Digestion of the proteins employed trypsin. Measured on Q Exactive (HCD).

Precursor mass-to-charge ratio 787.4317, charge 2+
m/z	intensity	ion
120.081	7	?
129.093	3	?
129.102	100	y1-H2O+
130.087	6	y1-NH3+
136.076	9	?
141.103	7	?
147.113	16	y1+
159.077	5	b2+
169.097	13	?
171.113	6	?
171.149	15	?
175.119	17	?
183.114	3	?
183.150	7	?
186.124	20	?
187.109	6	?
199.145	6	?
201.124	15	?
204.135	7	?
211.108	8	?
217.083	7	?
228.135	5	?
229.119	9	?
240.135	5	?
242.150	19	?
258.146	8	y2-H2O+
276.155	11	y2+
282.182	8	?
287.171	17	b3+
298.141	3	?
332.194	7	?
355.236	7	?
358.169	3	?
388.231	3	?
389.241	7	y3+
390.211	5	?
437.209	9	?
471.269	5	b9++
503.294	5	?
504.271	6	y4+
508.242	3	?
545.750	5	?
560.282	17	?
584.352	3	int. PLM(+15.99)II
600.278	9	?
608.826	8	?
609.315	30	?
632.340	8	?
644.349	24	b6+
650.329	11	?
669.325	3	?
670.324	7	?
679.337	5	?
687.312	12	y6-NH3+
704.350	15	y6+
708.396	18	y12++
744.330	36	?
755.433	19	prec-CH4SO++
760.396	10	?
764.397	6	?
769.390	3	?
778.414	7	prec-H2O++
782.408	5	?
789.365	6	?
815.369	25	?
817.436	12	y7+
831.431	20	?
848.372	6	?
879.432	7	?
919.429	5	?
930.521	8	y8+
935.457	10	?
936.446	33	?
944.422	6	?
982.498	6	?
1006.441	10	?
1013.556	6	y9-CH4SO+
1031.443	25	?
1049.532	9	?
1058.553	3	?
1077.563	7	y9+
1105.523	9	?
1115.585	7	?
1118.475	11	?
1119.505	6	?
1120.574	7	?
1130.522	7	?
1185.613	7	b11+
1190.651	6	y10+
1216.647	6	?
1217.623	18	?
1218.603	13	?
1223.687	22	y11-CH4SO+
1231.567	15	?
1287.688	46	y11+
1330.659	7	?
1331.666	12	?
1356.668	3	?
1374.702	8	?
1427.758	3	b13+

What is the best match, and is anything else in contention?
1. TGKPLM(+15.99)IIAEDIEK: confident, 99%

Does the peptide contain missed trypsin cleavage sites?
Missed sites: 0.

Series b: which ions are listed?
b2, b3, b6, b9, b11 and b13.

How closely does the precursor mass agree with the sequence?
Calculated m/z 787.4289 implies an error of +3.5 ppm.